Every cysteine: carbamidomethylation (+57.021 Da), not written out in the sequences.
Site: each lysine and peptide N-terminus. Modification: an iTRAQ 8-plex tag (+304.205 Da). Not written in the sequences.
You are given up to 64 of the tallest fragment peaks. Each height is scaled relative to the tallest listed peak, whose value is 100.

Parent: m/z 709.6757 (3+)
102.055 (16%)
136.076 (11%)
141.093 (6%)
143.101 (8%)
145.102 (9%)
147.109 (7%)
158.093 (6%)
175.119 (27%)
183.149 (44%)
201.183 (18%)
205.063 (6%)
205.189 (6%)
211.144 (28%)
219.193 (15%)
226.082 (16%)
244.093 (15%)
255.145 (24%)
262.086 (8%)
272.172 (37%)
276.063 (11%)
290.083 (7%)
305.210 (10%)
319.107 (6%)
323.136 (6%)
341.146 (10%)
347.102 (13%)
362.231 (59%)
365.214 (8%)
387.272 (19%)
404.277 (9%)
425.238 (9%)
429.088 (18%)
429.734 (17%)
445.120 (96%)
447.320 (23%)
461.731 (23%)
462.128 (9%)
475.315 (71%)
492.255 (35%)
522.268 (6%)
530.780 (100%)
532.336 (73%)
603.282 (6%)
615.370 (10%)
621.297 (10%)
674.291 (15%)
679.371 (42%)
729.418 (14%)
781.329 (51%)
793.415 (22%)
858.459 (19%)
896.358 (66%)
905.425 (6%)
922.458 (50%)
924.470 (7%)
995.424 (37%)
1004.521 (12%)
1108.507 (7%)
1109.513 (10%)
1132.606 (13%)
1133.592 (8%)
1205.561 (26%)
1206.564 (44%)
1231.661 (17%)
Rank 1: GIGM[Oxidation]NEPLVDCEGYPR
Estimated probability: 99%
Elemental formula: C83[13C]7H143N24[15N]O30S2 | Precursor mass error: -1.2 ppm | Explained intensity: 69% | Precursor neutral mass: 2126.005 Da
Interpreted peaks:
ion	m/z
imm(E)	102.055
imm(Y)	136.076
y1-NH3	158.093
y1	175.119
internal PL-CO	183.149
internal GM[Oxidation]	205.063
internal PL	211.144
internal NE-H2O	226.082
internal NE	244.093
y2-NH3	255.145
internal M[Oxidation]N	262.086
y2	272.172
internal DC	276.063
internal CE	290.083
whole tag	305.210
internal GM[Oxidation]N	319.107
internal NEP-H2O	323.136
internal NEP	341.146
internal CEG	347.102
b1	362.231
internal PLVD	425.238
a2	447.320
internal DCEG	462.128
b2	475.315
y4	492.255
b3	532.336
y10^2+	603.282
b4-CH4SO	615.370
y5	621.297
b4	679.371
b5-CH4SO	729.418
y6	781.329
b5	793.415
b6-CH4SO	858.459
y7	896.358
b6-NH3	905.425
b6	922.458
y8	995.424
y9	1108.507
b8	1132.606
b8 13C	1133.592
y10	1205.561
b9	1231.661

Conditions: Sampled organism(s): Rattus rattus. Sample conditions: material: INS-1E insulinoma cells; strain: INS-1E. Digestion: trypsin. Spectra were acquired by HCD fragmentation; the instrument was LTQ Orbitrap Velos.